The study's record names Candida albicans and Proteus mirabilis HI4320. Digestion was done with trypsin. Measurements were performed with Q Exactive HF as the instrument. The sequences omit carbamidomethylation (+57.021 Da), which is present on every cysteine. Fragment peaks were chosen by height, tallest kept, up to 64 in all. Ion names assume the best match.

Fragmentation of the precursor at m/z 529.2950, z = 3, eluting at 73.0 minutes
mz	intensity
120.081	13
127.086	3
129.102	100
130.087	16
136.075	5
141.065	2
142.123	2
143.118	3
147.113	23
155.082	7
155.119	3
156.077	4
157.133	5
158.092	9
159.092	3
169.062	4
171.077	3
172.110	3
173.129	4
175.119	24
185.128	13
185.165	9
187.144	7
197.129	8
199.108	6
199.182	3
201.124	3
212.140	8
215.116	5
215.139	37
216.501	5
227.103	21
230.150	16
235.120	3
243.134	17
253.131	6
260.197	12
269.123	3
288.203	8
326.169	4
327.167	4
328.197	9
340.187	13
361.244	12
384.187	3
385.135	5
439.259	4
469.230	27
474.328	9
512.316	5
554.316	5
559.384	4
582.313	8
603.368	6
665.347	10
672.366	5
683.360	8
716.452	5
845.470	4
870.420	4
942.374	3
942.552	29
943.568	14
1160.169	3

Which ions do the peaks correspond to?
147.113 (y1 +K), 260.197 (y2 +L), 361.244 (y3 +T), 474.328 (y4 +I), 603.368 (y5 +E), 716.452 (y6 +L), 942.552 (y8 +PE), 672.366 (y12²⁺), 243.134 (b2 +IE), 870.420 (b8), 129.102 (y1-H2O), 130.087 (y1-NH3), 215.139 (a2), 340.187 (int PEL), 469.230 (int PELE), 582.313 (int PELEI), 683.360 (int PELEIT)

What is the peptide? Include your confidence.
#1 IEGDTKPELEITLK	99%

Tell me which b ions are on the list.
b2 and b8.

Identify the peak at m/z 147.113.
The signal at m/z 147.113 corresponds to y1, namely the last residue (K), charge 1+.

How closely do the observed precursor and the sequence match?
Theory gives m/z 529.2943; the error is then +1.3 ppm.

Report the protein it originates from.
Small ribosomal subunit protein uS8 (rpsH, B4F1J8, Proteus mirabilis), residues 51 to 64.